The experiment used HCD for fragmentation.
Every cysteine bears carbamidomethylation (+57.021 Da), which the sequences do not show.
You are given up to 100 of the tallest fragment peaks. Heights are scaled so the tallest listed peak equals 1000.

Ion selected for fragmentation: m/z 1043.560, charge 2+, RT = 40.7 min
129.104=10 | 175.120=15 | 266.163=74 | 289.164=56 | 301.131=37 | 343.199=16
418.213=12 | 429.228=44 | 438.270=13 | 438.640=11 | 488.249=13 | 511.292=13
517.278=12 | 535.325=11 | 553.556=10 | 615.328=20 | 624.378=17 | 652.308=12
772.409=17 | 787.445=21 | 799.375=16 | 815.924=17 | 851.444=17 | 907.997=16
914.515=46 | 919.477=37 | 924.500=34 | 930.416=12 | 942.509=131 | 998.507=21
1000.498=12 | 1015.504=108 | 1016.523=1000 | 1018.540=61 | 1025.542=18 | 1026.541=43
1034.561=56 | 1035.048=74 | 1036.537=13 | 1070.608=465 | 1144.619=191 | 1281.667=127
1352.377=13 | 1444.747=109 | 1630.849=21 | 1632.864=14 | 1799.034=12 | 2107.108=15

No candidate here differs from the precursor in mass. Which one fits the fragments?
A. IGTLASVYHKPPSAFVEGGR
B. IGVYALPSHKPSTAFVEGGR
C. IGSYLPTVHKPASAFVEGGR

A, namely IGTLASVYHKPPSAFVEGGR. Matching b and y ions: 16 for A, 4 for B and 4 for C.

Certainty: near certain, 99%
What each peak is: 175.12 y1; 289.16 y3; 418.21 y4; 517.28 y5; 919.48 y9; 1016.52 y10; 1144.62 y11; 1281.67 y12; 1444.75 y13; 772.41 y14++; 1630.85 y15; 815.92 y15++; 851.44 y16++; 908.00 y17++; 942.51 b9; 1070.61 b10; 998.51 y10-H2O; 438.27 b5-H2O; 624.38 b7-H2O; 787.45 b8-H2O; 924.50 b9-H2O; 914.52 a9; 1034.56 precursor-H2O++; 1035.05 precursor-NH3++; 266.16 int(HK); 301.13 int(YH); 343.20 int(GTLA); 429.23 int(YHK)